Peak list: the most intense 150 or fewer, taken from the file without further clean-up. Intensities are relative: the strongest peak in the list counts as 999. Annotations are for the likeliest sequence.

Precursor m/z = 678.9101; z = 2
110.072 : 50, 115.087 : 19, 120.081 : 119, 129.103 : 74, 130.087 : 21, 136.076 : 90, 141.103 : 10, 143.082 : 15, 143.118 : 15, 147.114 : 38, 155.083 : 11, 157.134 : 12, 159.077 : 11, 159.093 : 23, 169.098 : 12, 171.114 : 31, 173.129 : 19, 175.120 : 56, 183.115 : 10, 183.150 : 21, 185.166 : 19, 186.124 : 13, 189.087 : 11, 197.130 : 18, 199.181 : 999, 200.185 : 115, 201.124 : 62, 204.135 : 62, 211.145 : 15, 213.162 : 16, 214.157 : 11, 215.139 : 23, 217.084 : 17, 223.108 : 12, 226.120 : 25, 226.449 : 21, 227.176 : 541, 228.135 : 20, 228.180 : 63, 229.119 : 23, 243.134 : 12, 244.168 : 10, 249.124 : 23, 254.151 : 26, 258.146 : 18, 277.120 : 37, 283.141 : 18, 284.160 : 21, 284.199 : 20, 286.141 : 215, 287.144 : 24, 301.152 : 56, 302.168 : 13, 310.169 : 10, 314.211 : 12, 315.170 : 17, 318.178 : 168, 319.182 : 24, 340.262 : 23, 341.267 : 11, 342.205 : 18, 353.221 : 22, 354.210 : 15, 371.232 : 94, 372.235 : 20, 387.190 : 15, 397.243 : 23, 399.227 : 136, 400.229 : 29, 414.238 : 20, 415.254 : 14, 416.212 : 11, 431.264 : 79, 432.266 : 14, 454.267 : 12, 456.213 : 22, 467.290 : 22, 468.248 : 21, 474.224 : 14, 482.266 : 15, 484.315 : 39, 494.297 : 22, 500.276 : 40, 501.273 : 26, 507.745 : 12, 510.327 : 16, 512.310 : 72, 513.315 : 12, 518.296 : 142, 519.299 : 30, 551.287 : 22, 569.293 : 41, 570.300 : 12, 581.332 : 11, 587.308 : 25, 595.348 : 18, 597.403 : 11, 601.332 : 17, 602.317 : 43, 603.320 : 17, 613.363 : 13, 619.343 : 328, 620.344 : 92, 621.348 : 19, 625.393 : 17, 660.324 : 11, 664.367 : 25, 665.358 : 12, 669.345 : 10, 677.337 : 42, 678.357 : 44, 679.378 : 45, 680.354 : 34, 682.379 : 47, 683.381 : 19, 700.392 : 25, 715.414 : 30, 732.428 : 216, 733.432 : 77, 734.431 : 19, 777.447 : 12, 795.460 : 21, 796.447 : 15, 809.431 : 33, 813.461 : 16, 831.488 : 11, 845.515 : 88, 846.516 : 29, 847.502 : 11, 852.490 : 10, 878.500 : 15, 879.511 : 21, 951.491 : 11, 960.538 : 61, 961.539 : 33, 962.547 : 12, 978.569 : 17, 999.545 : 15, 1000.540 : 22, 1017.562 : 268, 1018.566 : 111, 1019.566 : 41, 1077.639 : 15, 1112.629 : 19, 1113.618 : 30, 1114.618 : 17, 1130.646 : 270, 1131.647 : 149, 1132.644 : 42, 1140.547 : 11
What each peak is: 147.114 is y1 +K, 204.135 is y2 +G, 318.178 is y3 +N, 431.264 is y4 +I, 518.296 is y5 +S, 619.343 is y6 +T, 732.428 is y7 +I, 845.515 is y8 +I, 960.538 is y9 +D, 1017.562 is y10 +G, 1130.646 is y11 +L, 227.176 is b2 +LI, 340.262 is b3 +L, 512.310 is b5 +GD, 625.393 is b6 +I, 129.103 is y1-18, 130.087 is y1-17, 186.124 is y2-18, 301.152 is y3-17, 414.238 is y4-17, 601.332 is y6-18, 602.317 is y6-17, 999.545 is y10-18, 1000.540 is y10-17, 1112.629 is y11-18, 1113.618 is y11-17, 613.363 is y12-18(2+), 494.297 is b5-18, 199.181 is a2, 484.315 is a5, 597.403 is a6, 143.118 is int(LG-28), 171.114 is int(LG), 173.129 is int(SI-28), 183.115 is int(SI-18), 189.087 is int(TS), 197.130 is int(IT-18), 201.124 is int(SI), 215.139 is int(IT), 228.135 is int(IN), 229.119 is int(DI), 284.199 is int(ILG), 286.141 is int(LGD), 315.170 is int(SIN), 342.205 is int(DII), 399.227 is int(ILGD), 415.254 is int(IITS), 200.185 is a2 13C, 228.180 is b2 13C, 287.144 is int(LGD) 13C, 319.182 is y3 13C, 341.267 is b3 13C, 400.229 is int(ILGD) 13C, 432.266 is y4 13C, 513.315 is b5 13C, 519.299 is y5 13C, 603.320 is y6-17 13C, 620.344 is y6 13C, 621.348 is y6 13C2, 733.432 is y7 13C, 734.431 is y7 13C2, 846.516 is y8 13C, 961.539 is y9 13C, 962.547 is y9 13C2, 1018.566 is y10 13C, 1019.566 is y10 13C2, 1114.618 is y11-17 13C, 1131.647 is y11 13C, 1132.644 is y11 13C2
Proposed peptide: LILGDIITSINGK
Conf.: near certain
Could also be: n/a
PTMs: none; Chemical formula: C61H109N15O19; Precursor error: +2.4 ppm; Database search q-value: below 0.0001; Neutral mass: 1355.806 Da

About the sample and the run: Proteins were subjected to digestion with trypsin. Fragmented by HCD.